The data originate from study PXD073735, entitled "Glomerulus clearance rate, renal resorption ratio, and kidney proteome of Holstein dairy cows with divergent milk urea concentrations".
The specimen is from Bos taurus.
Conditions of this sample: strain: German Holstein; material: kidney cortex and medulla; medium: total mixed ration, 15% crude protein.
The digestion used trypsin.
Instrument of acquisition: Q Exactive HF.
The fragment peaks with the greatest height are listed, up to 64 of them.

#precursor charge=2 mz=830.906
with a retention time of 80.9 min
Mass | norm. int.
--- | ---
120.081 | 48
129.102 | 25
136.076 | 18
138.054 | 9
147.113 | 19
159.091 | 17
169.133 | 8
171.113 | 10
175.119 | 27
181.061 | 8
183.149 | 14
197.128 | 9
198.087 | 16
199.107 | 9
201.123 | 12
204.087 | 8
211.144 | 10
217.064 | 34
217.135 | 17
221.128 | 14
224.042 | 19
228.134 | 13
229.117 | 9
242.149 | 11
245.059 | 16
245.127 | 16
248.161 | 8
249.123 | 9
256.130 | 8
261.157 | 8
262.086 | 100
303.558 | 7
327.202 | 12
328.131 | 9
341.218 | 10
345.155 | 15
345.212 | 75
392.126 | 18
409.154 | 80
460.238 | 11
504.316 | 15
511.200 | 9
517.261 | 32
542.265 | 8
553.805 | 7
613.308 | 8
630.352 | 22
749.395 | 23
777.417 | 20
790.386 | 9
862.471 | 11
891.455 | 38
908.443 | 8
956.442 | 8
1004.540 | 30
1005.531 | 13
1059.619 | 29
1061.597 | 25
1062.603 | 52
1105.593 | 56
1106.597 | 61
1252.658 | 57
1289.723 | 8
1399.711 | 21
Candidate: M[+15.9949]NFFTLNFLGDPTK (confidence 99%)
PTMs: oxidation on M1
Theoretical neutral mass: 1659.7967 Da
Intensity explained: 62%
Protein: Carboxylic ester hydrolase (BREH1, F6RL89)
Position in protein: 301-314
Taxon: Bos taurus
Residues the ladder does not order: M1-N2
What each peak is:
120.081: imm(F)
129.102: y(1)-H2O
147.113: y(1)
171.113: internal LG
198.087: b(2)-CH4SO
199.107: internal PT
221.128: internal FT-CO
228.134: internal LN
245.059: b(2)-NH3
248.161: y(2)
249.123: internal FT
261.157: internal FL
262.086: b(2)
327.202: y(3)-H2O
345.155: b(3)-CH4SO
345.212: y(3)
392.126: b(3)-NH3
409.154: b(3)
460.238: y(4)
517.261: y(5)
630.352: y(6)
777.417: y(7)
891.455: y(8)
1004.540: y(9)
1105.593: y(10)
1106.597: y(10) isotope
1252.658: y(11)
1399.711: y(12)